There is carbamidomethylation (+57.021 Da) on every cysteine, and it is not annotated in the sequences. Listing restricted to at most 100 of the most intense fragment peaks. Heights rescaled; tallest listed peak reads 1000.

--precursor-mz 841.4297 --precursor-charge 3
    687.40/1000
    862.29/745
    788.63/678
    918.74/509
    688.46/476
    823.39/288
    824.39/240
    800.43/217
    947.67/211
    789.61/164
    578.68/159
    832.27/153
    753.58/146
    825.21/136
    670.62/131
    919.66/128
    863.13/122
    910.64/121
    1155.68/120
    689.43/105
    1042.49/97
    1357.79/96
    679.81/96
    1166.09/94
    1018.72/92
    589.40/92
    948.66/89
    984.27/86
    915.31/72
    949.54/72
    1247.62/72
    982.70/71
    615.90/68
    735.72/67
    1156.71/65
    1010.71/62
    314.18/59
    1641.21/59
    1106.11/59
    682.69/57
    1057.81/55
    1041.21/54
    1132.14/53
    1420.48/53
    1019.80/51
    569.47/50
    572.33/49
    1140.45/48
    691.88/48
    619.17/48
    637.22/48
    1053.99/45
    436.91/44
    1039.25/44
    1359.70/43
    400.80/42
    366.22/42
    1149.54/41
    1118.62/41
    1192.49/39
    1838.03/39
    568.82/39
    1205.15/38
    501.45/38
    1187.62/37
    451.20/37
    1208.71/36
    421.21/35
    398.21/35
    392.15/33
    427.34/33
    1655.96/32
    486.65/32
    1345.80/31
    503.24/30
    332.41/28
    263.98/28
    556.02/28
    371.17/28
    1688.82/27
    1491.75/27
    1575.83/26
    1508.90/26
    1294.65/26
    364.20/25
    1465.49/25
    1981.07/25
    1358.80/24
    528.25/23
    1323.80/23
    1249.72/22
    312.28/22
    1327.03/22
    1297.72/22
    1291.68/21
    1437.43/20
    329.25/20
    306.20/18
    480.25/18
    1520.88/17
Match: SPGALYPNEIISDFAFLPFGGGPR
Match probability: 0.90
Modifications: none
Matched intensity: 53%
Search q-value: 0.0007
Neutral mass: 2521.267 Da
Ion assignments:
  312.28 y3-17
  329.25 y3
  578.68 b11(2+)
  589.40 b6
  670.62 b13-18(2+)
  679.81 b13(2+)
  687.40 y7
  688.46 y7+i
  788.63 b15(2+)
  800.43 y8 or b8
  862.29 y16(2+) or b16(2+)
  918.74 b17(2+)
  947.67 y9
  948.66 y9+i
  1018.72 y10
  1019.80 y10+i
  1042.49 b10
  1155.68 b11
  1156.71 b11+i
  1357.79 b13
  1358.80 b13+i
  1575.83 b15

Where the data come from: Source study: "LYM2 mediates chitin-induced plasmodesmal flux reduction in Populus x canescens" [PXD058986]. Sample: Populus tremula x Populus alba. Conditions of this sample: strain: INRA 717-1B4; material: leaf; extract: chitin bead affinity pull-down, SDS-PAGE gel slice in-gel tryptic digest. The digest was prepared with trypsin. Instrument of acquisition: LTQ Orbitrap Velos. Low-resolution MS/MS; allow 0.5 m/z on fragment masses.